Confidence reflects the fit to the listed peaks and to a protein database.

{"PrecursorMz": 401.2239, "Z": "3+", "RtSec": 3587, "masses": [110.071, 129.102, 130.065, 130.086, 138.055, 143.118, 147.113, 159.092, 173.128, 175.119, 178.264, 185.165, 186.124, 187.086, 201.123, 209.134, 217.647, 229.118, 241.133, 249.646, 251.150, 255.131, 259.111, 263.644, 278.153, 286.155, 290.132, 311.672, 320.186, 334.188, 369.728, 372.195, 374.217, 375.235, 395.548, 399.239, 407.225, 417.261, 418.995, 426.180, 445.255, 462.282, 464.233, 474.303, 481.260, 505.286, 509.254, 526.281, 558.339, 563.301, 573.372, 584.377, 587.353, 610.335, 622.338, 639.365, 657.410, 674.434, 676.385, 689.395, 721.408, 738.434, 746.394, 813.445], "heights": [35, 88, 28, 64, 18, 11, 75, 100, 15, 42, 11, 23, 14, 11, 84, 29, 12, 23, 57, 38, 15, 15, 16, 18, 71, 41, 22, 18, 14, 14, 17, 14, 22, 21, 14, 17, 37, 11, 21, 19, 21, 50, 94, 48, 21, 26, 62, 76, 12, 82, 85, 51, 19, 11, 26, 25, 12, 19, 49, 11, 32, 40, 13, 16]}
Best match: KM(ox)LHLVWMK
Match probability: 99%
Alternative assignments: none
Mods: oxidation on M2
Theoretical neutral mass: 1200.6511 Da
Mass error: -1.1 ppm
From protein: Condensin complex subunit 1 (YCS4, Q06156)
Location: 583-591
Taxon: Saccharomyces cerevisiae
Measured neutral mass: 1200.650 Da
Interpreted peaks:
m/z 159.092: immonium W
m/z 464.233: y3
m/z 129.102: y1-H2O
m/z 563.301: y4
m/z 526.281: b4
m/z 147.113: y1
m/z 278.153: y2
m/z 130.086: y1-NH3
m/z 509.254: b4-NH3
m/z 462.282: b4-CH4SO
m/z 676.385: y5
m/z 286.155: internal-VW
m/z 738.434: b6
m/z 407.225: y6^2+
m/z 110.071: immonium H
m/z 721.408: b6-NH3
m/z 622.338: b5-NH3
m/z 639.365: b5
m/z 674.434: b6-CH4SO
m/z 311.672: b5-NH3^2+
m/z 263.644: b4^2+
m/z 399.239: internal-LVW
m/z 813.445: y6
m/z 259.111: b2-NH3
m/z 251.150: internal-LH
m/z 255.131: b4-NH3^2+
m/z 395.548: precursor-NH3^3+
m/z 320.186: b5^2+
m/z 372.195: b3-NH3

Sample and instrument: The sample was prepared from Saccharomyces cerevisiae. Purified proteins crosslinked with BS3 (or EDC/NHS), resolved by SDS-PAGE, bands reduced, alkylated, digested with GluC plus trypsin or trypsin only; EASY-Spray 50 cm C18 nanoLC, Orbitrap Fusion Lumos, high/high MS and MS2 in Orbitrap. Enzymatic digestion was performed using trypsin. The mass spectrometer used for acquisition was Orbitrap Fusion Lumos.